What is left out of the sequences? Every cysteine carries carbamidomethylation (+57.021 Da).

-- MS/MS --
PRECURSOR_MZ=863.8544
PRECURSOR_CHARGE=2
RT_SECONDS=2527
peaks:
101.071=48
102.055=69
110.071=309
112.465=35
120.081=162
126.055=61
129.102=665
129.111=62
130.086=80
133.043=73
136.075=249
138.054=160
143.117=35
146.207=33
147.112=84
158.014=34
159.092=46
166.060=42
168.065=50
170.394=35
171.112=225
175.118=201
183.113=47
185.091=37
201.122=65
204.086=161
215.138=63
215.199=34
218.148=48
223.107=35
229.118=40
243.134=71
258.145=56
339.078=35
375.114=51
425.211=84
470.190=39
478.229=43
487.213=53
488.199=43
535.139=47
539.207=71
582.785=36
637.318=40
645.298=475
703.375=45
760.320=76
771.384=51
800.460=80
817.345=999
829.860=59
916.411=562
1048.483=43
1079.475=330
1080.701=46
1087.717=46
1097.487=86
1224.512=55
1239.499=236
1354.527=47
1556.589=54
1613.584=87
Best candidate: IGSDDCYVGDGYSYR (99%)
Modifications: only the fixed ones
Chemical formula: C73H103N19O28S
Error: +0.1 ppm
Cleavages seen: 11 of 14
Fragment assignments:
175.118 → y1
425.211 → y3
645.298 → y5
760.320 → y6
817.345 → y7
916.411 → y8
1079.475 → y9
1239.499 → y10
1354.527 → y11
1556.589 → y13
171.112 → b2
258.145 → b3
488.199 → b5
470.190 → b5-H2O
143.117 → a2
375.114 → int GSDD
129.111 → imm. R
133.043 → imm. C(cam)
136.075 → imm. Y

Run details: Biological source: Homo sapiens. Ejaculated human spermatozoa proteins fractionated and trypsin-digested; shotgun LC-MS/MS on Q Exactive instruments, with targeted LC-SRM and immunohistochemistry validation. Recorded for this sample: material: ejaculated spermatozoa. Peptides were fragmented with HCD.